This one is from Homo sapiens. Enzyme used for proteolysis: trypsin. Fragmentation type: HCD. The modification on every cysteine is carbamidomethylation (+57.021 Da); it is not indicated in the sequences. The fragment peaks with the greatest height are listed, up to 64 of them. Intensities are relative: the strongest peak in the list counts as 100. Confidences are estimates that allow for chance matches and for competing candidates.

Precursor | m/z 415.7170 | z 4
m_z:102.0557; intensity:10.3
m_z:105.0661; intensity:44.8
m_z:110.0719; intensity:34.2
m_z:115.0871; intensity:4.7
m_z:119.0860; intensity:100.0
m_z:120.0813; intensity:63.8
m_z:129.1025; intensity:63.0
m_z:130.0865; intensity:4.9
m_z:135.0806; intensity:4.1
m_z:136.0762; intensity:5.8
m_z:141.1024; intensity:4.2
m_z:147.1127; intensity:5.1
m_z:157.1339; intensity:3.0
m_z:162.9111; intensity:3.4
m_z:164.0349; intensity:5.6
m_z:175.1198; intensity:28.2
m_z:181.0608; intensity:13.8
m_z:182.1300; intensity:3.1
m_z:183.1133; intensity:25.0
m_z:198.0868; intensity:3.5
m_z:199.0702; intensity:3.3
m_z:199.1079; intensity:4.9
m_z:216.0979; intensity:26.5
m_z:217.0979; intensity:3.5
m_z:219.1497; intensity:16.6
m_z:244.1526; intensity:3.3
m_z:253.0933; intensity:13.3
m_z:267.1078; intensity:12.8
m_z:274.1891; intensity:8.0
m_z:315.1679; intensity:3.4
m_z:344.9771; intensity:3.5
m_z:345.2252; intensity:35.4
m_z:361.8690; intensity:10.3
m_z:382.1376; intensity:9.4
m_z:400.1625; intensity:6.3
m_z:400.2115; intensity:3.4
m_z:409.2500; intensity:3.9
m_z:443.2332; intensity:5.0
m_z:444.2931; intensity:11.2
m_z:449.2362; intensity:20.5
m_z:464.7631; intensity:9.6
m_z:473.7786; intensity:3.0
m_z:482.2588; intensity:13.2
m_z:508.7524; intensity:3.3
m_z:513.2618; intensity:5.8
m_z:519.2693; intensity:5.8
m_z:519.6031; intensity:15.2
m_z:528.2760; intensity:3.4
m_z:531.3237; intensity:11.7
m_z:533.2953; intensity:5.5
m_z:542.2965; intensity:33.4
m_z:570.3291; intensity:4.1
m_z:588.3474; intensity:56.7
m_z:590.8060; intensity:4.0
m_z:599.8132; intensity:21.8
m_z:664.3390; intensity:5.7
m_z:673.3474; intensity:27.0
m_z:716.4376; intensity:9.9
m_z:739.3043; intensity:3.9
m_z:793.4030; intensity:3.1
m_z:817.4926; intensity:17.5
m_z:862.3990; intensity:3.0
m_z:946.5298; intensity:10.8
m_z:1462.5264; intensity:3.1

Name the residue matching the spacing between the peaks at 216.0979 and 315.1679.
gap=99.0700; residue=valine (V); residue mass=99.0684

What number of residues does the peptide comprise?
Its length is 15 residues.

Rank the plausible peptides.
SQVFDHETKGSVAVR, very high, 99%

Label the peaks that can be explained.
y(1) 175.12, y(2) 274.19, y(3) 345.23, y(4) 444.29, y(5) 531.32, y(6) 588.35, y(7) 716.44, y(8) 817.49, y(8)^2+ 409.25, y(9) 946.53, y(9)^2+ 473.78, y(10)^2+ 542.30, y(10)^3+ 361.87, y(11)^2+ 599.81, y(11)^3+ 400.21, y(12)^2+ 673.35, y(12)^3+ 449.24, y(13)^3+ 482.26, b(2) 216.10, b(3) 315.17, y(6)-H2O 570.33, y(9)-H2O^2+ 464.76, y(10)-H2O^2+ 533.30, y(11)-H2O^2+ 590.81, y(12)-H2O^2+ 664.34, b(2)-H2O 198.09, b(2)-NH3 199.07, internal DH 253.09, internal HE 267.11, internal DHE 382.14, internal FDH 400.16, imm. E 102.06, imm. H 110.07, imm. F 120.08

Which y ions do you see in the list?
y1, y2, y3, y4, y5, y6, y7, y8, y9, y10, y11, y12 and y13.

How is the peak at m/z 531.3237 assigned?
m/z 531.3237 is assigned as y(5), that is, the last 5 residues (SVAVR), charge 1+.

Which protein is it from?
Probable RNA-binding protein 19 (RBM19, Q9Y4C8), residues 537 to 551.

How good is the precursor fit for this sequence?
m/z calculated: 415.7167. Resulting error: +0.8 ppm.